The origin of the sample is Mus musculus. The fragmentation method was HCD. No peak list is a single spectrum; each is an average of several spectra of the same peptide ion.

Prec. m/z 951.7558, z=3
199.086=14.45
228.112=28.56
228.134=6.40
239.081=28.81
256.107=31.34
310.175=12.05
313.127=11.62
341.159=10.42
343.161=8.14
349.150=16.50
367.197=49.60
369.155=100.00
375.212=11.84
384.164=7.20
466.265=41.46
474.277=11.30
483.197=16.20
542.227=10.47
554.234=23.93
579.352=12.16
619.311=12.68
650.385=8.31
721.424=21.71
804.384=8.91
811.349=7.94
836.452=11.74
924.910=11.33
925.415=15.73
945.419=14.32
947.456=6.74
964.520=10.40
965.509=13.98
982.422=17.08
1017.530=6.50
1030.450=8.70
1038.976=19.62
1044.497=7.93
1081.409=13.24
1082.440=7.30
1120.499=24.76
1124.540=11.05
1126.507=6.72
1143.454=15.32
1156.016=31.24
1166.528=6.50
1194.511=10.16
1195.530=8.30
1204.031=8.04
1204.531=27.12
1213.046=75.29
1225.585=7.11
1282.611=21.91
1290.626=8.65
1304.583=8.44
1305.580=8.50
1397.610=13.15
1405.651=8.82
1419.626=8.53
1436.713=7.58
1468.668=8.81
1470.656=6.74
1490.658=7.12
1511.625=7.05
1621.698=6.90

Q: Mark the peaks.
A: [(310.18, "y2"), (349.15, "internal-NAY"), (367.20, "y3"), (466.27, "y4"), (579.35, "y5"), (650.39, "y6"), (721.42, "y7"), (836.45, "y8"), (1124.54, "y10"), (1225.59, "y11"), (1282.61, "y12"), (1468.67, "y14")]

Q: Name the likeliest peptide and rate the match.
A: M[+15.9949]AGWNAYIDSLM[+15.9949]ADGTC[+57.0215]QDAAIVGYK, probability 95%

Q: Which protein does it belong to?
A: Profilin-1 (Pfn1, P62962), residues 1 to 26.

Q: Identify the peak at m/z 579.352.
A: The peak at m/z 579.352 is assigned to y5, which represents the last 5 residues (IVGYK), charge 1+.

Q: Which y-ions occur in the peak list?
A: y2, y3, y4, y5, y6, y7, y8, y10, y11, y12 and y14.